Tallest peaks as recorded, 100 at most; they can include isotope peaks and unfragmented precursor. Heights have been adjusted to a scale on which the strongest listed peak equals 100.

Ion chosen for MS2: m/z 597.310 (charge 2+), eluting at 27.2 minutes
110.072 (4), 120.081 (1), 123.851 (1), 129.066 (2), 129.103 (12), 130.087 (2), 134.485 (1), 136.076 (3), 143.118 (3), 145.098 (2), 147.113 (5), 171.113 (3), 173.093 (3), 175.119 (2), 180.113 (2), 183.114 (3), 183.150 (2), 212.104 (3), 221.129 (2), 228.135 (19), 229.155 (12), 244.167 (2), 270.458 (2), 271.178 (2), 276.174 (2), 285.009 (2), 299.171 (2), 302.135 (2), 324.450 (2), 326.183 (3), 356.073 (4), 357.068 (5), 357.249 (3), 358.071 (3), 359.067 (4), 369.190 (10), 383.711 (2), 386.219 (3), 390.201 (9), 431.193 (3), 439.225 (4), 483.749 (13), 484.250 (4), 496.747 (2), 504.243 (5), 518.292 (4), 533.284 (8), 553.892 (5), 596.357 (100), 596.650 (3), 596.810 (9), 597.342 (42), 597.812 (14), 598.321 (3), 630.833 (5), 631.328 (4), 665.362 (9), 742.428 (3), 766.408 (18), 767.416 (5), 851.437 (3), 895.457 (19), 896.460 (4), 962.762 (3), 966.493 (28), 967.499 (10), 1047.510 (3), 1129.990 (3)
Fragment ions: y1 +K 147.113 | y3 +NE 390.201 | y4 +K 518.292 | y5 +F 665.362 | y6 +T 766.408 | y6 2+ 383.711 | y7 +E 895.457 | y8 +A 966.493 | y8 2+ 483.749 | b2 +(+43.01)-AI 228.135 | b3 +A 299.171 | b9 1047.510 | y1-H2O 129.103 | y1-NH3 130.087 | y7-H2O 2+ 439.225 | a3 271.178 | internal-FK 276.174 | internal-AET 302.135 | imm(F) 120.081 | y8 2+ M+1 484.250 | y6 M+1 767.416 | y7 M+1 896.460 | y8 M+1 967.499
Matches:
  (+43.01)-AIAETFKNEK - fairly high, 90%
PTMs: carbamylation on the N-terminus | Molecular formula: C52H84N14O18 | Explained intensity: 37% | Bonds covered: 7 of 9 | Protein: Protein THEMIS (THEMIS, Q8N1K5) | Precursor neutral mass: 1192.605 Da

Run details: Sample species: Homo sapiens. Precursors were fragmented using HCD.